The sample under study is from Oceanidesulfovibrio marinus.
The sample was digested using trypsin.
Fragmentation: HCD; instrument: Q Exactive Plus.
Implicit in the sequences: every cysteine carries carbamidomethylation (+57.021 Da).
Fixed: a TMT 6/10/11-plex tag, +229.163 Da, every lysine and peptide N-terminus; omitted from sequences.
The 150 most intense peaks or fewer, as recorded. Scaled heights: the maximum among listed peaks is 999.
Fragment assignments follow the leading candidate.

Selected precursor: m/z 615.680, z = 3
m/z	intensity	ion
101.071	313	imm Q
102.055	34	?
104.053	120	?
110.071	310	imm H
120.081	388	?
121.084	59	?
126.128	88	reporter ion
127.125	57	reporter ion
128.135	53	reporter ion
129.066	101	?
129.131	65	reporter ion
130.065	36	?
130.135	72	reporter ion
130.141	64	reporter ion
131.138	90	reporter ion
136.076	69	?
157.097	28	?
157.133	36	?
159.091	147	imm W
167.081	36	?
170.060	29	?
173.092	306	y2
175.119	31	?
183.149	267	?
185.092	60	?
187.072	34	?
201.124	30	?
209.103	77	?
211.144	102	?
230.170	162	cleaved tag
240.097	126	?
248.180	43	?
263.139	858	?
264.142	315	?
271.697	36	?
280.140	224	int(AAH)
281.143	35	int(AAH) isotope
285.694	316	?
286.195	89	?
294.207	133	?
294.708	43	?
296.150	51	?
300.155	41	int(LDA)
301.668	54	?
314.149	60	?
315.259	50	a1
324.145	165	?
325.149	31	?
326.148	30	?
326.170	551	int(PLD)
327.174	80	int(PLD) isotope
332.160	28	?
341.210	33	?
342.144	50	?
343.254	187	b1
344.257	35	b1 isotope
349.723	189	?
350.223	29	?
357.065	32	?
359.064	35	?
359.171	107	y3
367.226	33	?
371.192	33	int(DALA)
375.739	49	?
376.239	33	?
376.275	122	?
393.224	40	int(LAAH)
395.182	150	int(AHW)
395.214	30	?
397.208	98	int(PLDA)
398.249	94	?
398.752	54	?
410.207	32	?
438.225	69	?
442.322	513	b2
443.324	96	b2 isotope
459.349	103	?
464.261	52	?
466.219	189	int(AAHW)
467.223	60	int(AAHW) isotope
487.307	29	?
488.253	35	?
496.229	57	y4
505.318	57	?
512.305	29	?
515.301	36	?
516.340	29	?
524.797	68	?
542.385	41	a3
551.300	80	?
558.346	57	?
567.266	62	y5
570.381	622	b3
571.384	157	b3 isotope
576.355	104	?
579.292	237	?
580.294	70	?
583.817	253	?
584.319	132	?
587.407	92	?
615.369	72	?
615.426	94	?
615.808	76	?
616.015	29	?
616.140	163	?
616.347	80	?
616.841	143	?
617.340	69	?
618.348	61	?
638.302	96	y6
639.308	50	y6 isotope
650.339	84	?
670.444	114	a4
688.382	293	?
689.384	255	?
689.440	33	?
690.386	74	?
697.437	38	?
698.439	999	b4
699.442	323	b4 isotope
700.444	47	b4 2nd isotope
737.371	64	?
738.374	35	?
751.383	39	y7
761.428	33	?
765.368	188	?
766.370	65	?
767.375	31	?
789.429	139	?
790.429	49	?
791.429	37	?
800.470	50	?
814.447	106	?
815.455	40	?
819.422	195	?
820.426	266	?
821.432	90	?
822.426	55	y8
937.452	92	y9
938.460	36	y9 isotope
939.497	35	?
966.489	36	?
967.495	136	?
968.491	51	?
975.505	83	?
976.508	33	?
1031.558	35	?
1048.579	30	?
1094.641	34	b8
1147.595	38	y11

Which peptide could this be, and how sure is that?
LVQQPLDALAAHWPG (confidence 99%)

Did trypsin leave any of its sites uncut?
The peptide contains none.

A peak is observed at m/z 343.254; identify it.
The signal at m/z 343.254 corresponds to b1, namely the first residue (L), charge 1+.

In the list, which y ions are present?
y2, y3, y4, y5, y6, y7, y8, y9 and y11.